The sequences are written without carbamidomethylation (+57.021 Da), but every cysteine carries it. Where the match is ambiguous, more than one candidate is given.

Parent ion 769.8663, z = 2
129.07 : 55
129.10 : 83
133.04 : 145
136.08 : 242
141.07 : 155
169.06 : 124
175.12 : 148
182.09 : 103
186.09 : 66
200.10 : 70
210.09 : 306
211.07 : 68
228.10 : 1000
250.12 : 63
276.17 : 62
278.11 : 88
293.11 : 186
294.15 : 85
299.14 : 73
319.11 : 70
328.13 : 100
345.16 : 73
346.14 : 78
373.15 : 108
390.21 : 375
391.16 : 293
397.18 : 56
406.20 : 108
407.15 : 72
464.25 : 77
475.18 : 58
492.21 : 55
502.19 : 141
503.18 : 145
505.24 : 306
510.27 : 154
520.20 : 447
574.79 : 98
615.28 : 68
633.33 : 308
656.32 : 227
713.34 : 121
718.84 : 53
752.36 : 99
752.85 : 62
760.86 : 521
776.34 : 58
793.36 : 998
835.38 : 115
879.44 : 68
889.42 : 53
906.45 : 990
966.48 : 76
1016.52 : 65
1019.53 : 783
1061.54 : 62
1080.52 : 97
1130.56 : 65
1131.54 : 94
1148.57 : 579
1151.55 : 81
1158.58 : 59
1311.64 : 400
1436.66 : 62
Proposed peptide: (ac)-ANYELLCKDNTR
Probability correct: 60%
Other contenders: other (confidence 40%)
Measured neutral mass: 1537.718 Da
Interpreted peaks: 133.04 -> imm. C(cam), 136.08 -> imm. Y, 175.12 -> y1, 200.10 -> a2, 210.09 -> b2-H2O, 211.07 -> b2-NH3, 228.10 -> b2, 250.12 -> internal NY-CO, 276.17 -> y2, 278.11 -> internal NY, 293.11 -> internal YE, 373.15 -> b3-H2O, 390.21 -> y3, 391.16 -> b3, 397.18 -> y6^2, 406.20 -> internal YEL, 492.21 -> a4, 502.19 -> b4-H2O, 503.18 -> b4-NH3, 505.24 -> y4, 510.27 -> y8^2, 520.20 -> b4, 574.79 -> y9^2, 615.28 -> b5-H2O, 633.33 -> y5, 656.32 -> y10^2, 713.34 -> y11^2, 760.86 -> prec-H2O^2, 776.34 -> y6-NH3, 793.36 -> y6, 889.42 -> y7-NH3, 906.45 -> y7, 1019.53 -> y8, 1130.56 -> y9-H2O, 1131.54 -> y9-NH3, 1148.57 -> y9, 1311.64 -> y10

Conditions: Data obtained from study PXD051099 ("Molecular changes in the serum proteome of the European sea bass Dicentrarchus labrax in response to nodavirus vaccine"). The sample comes from Dicentrarchus labrax. Conditions of this sample: material: blood serum. The protease used was trypsin. Instrument for these spectra: Orbitrap Exploris 480.